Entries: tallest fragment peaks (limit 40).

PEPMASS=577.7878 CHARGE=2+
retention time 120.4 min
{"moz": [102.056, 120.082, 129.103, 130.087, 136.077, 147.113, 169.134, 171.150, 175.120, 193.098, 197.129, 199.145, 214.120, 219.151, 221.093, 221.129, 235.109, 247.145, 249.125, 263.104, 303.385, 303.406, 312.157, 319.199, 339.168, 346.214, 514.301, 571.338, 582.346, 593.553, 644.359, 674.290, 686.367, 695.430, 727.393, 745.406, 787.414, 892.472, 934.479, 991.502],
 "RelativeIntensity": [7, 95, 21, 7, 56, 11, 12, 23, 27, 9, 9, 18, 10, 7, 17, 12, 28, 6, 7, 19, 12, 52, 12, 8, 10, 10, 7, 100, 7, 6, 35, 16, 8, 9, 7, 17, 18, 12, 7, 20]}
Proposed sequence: YGFTDPWLR - confident
PTMs: none
Chemical formula: C56H75N13O14
Theoretical neutral mass: 1153.5556 Da
Order not fixed by the main ion series: P6-L8
Ion assignments:
F immonium	120.082
Y immonium	136.077
y1	175.120
a2	193.098
b2	221.093
internal-FT-CO	221.129
internal-FT	249.125
y4	571.338
y5	686.367
y6	787.414
y7	934.479
y8	991.502

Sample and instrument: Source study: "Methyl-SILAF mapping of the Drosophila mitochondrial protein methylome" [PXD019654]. The biological material was derived from Drosophila melanogaster. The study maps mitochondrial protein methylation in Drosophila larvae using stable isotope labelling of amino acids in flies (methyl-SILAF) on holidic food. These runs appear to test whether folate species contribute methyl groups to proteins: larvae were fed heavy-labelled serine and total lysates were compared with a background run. Digest: trypsin. The data were collected using HCD fragmentation.